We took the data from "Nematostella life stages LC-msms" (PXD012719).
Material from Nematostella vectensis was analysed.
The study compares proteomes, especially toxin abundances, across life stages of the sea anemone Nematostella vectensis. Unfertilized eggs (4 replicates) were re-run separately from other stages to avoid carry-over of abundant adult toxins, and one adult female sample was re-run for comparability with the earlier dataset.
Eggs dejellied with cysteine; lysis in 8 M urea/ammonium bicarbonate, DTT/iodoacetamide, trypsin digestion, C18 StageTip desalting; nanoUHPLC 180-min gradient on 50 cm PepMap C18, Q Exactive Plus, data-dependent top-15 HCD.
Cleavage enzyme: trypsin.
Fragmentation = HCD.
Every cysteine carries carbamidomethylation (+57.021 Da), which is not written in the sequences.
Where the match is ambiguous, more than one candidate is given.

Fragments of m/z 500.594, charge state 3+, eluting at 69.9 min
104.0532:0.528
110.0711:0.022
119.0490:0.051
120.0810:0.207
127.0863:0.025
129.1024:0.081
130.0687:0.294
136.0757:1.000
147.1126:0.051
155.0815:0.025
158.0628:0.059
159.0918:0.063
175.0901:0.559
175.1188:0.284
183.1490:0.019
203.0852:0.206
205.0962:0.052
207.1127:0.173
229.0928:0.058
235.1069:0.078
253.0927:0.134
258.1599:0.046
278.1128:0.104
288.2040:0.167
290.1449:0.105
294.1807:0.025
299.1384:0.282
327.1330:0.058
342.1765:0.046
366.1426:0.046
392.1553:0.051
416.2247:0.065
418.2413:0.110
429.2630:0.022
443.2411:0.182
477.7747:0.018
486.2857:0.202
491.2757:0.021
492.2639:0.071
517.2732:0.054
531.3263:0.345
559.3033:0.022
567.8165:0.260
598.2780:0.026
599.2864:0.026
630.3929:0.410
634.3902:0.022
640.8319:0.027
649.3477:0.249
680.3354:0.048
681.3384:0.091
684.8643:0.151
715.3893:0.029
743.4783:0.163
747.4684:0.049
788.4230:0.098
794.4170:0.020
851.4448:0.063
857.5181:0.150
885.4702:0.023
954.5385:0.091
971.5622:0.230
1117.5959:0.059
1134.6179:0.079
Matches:
  MAYYNNLVLKDR: confident
Mods: none
Molecular formula: C67H106N18O19S
Calculated monoisotopic mass: 1498.7602 Da
Bonds covered: 11 of 11
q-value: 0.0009
Protein match: Vitellogenin (NEMVEDRAFT_v1g205229, A7S177)
Residues: 680-691
Taxon: Nematostella vectensis
Observed mass: 1498.760 Da
Cleavage: one end was not made by the enzyme
Fragment ions:
104.0532:0.528 "immonium M"
110.0711:0.022 "unknown"
119.0490:0.051 "unknown"
120.0810:0.207 "unknown"
127.0863:0.025 "unknown"
129.1024:0.081 "unknown"
130.0687:0.294 "unknown"
136.0757:1.000 "immonium Y"
147.1126:0.051 "unknown"
155.0815:0.025 "unknown"
158.0628:0.059 "unknown"
159.0918:0.063 "unknown"
175.0901:0.559 "a2"
175.1188:0.284 "y1"
183.1490:0.019 "unknown"
203.0852:0.206 "b2"
205.0962:0.052 "unknown"
207.1127:0.173 "int AY-CO"
229.0928:0.058 "int NN"
235.1069:0.078 "int AY"
253.0927:0.134 "unknown"
258.1599:0.046 "unknown"
278.1128:0.104 "int YN"
288.2040:0.167 "unknown"
290.1449:0.105 "y2"
294.1807:0.025 "unknown"
299.1384:0.282 "int YY-CO"
327.1330:0.058 "int YY"
342.1765:0.046 "int NNL"
366.1426:0.046 "b3"
392.1553:0.051 "int YNN"
416.2247:0.065 "unknown"
418.2413:0.110 "y3"
429.2630:0.022 "y7++"
443.2411:0.182 "unknown"
477.7747:0.018 "y8-NH3++"
486.2857:0.202 "y8++"
491.2757:0.021 "unknown"
492.2639:0.071 "unknown"
517.2732:0.054 "unknown"
531.3263:0.345 "y4"
559.3033:0.022 "y9-NH3++"
567.8165:0.260 "y9++"
598.2780:0.026 "unknown"
599.2864:0.026 "unknown"
630.3929:0.410 "y5"
634.3902:0.022 "unknown"
640.8319:0.027 "y10-NH3++"
649.3477:0.249 "y10++"
680.3354:0.048 "unknown"
681.3384:0.091 "unknown"
684.8643:0.151 "y11++"
715.3893:0.029 "unknown"
743.4783:0.163 "y6"
747.4684:0.049 "unknown"
788.4230:0.098 "unknown"
794.4170:0.020 "unknown"
851.4448:0.063 "unknown"
857.5181:0.150 "y7"
885.4702:0.023 "unknown"
954.5385:0.091 "y8-NH3"
971.5622:0.230 "y8"
1117.5959:0.059 "y9-NH3"
1134.6179:0.079 "y9"